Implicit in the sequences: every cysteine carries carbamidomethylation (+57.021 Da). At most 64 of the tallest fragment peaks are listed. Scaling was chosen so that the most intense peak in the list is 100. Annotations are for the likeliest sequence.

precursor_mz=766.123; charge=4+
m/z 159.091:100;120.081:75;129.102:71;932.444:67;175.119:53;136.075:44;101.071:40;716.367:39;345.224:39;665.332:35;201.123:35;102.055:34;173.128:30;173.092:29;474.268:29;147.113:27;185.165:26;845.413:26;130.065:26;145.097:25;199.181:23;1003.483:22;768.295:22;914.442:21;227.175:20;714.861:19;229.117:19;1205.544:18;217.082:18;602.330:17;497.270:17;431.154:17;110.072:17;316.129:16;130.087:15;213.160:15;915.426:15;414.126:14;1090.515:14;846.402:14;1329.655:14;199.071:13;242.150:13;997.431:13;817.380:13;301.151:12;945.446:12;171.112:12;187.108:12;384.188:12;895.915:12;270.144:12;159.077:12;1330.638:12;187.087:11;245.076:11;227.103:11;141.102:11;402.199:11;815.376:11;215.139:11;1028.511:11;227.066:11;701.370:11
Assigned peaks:
y1 +R 175.12
y3 +GL 345.22
y4 +E 474.27
y5 +Q 602.33
y6 +N 716.37
y7 +E 845.41
y8 +S 932.44
y9 +A 1003.48
y10 +S 1090.52
y11 +D 1205.54
y14++ +IWE 817.38
y23++ 1330.64
b2 +TA 173.09
b3 +Q 301.15
b4 +T 402.20
b12 1329.66
b12++ 665.33
b13++ +V 714.86
y8-H2O 914.44
y8-NH3 915.43
b4-H2O 384.19
b5-H2O 497.27
a2 145.10
int. SA 159.08
int. GL 171.11
int. VI-CO 185.17
int. SE-H2O 199.07
int. IL-CO 199.18
int. VI 213.16
int. TI 215.14
int. SE 217.08
int. ED-H2O 227.07
int. IL 227.18
int. ED 245.08
int. WE 316.13
int. WED 431.15
immonium Q 101.07
immonium E 102.06
immonium W 159.09
Best hit: TAQTILEKEAEDVIWEDSASENQEGLR
Reliability: 99%
Calculated mass: 3060.4524 Da
Matched intensity: 63%
Protein match: Ribonuclease H2 subunit A (RNASEH2A, O75792)
Precursor neutral mass: 3060.463 Da
Order taken from the database: T1-A2, I5-D12, I14-E16, G25-L26

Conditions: The analysed material came from Homo sapiens. The sample: strain: primary erythroid progenitor (CFU-E) cells; material: whole cell lysate; clinical group: healthy donor; treatment: unstimulated, growth factor deprived; method: label-free LC-MS/MS, Q Exactive. Proteins were proteolysed with trypsin. Fragmentation method: HCD.